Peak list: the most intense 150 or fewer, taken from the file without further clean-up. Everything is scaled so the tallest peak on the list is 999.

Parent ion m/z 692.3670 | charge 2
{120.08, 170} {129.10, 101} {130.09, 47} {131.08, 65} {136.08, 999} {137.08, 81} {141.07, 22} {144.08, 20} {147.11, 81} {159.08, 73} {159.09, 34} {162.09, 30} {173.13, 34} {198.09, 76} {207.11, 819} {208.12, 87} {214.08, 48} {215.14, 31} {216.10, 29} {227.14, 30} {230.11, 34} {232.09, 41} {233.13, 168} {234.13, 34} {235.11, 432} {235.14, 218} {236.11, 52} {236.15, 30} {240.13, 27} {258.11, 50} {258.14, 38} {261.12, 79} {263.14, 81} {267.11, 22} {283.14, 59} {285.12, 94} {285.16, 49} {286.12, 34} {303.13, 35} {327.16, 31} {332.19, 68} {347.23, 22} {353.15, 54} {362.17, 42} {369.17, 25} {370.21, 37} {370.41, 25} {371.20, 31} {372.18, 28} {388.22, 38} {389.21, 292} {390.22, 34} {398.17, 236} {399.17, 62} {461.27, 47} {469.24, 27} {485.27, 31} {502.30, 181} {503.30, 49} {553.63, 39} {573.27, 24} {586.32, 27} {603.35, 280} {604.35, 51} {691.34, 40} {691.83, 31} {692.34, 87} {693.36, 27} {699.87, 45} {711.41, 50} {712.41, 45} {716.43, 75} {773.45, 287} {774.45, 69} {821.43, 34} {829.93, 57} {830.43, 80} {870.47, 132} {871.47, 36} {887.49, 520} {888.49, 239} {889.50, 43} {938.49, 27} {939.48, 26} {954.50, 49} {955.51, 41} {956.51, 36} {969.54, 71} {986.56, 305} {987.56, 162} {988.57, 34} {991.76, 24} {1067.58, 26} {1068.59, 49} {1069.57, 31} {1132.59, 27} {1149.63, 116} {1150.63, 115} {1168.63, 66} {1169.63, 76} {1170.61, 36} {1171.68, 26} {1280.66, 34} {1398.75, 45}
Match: SFYVNGLTLGGQK 0.99
Modified residues: none
Calculated mass: 1382.7194 Da
Cleavages seen: 10 of 12
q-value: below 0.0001
Source protein: Profilin-1 (PFN1, P07737)
Taxon: Homo sapiens
Peak annotations: imm Y 136.08; a2 207.11; y9 887.49; b2 235.11; y10 986.56; y4 389.21; y8 773.45; y6 603.35; y9 M+1 888.49; b3 398.17; internal-YV-CO 235.14; y5 502.30; imm F 120.08; y10 M+1 987.56; y9-NH3 870.47; y11 1149.63; y11 M+1 1150.63; y1-H2O 129.10; a2 M+1 208.12; y1 147.11; imm Y M+1 137.08; internal-YV 263.14; y7 716.43; y10-NH3 969.54; y8 M+1 774.45; y3 332.19; b3 M+1 399.17; b2 M+1 236.11; y6 M+1 604.35; internal-NGL 285.16; y5 M+1 503.30; y1-NH3 130.09; y9 M+2 889.50; y2-NH3 258.14; y9-NH3 M+1 871.47; y10 M+2 988.57; y4 M+1 390.22; internal-LT 215.14; y5-NH3 485.27; y4-H2O 371.20; internal-YV-CO M+1 236.15; y4-NH3 372.18; y6-NH3 586.32; y11-NH3 1132.59

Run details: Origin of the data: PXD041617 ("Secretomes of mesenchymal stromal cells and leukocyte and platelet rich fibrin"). The sample is from Homo sapiens. Conditions of this sample: material: L-PRF conditioned medium; extract: conditioned medium, 3 kDa ultrafiltration. The digesting enzyme was trypsin. Acquired on LTQ Orbitrap Elite with HCD.